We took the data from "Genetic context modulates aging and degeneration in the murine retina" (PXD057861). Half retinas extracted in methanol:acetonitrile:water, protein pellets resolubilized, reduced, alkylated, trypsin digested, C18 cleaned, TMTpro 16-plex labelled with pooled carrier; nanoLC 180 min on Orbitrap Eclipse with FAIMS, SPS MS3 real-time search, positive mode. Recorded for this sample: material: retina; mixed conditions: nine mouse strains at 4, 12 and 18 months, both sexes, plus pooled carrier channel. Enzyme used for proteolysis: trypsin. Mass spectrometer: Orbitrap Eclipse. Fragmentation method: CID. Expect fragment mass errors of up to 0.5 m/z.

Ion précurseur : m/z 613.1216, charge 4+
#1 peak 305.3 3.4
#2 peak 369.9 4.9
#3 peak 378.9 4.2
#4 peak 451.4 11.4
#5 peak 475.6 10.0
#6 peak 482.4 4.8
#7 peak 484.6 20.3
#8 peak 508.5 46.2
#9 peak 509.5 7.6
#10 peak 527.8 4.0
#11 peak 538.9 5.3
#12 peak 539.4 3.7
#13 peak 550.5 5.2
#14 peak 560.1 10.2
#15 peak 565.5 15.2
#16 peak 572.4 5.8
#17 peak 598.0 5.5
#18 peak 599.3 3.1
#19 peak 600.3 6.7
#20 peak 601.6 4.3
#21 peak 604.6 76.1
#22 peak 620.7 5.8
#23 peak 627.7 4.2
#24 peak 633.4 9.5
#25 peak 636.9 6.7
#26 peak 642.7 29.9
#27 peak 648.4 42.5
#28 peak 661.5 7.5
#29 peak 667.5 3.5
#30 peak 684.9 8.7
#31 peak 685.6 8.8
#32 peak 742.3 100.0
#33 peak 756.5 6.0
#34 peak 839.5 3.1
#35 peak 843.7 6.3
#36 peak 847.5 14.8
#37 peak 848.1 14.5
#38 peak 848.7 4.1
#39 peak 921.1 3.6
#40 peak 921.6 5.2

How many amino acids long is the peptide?
The peptide is 13 residues long.

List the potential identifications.
(tmtpro)-K(tmtpro)IILYENPNFTGK(tmtpro) (99%)

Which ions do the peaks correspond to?
305.3 y3 2+, 378.9 y4 2+, 451.4 y1, 475.6 y6-H2O 2+, 482.4 b3 2+, 484.6 y6 2+, 508.5 y2, 509.5 y2 isotope, 684.9 b6 2+, 742.3 b7 2+, 756.5 y4, 847.5 b9 2+, 921.1 b10 2+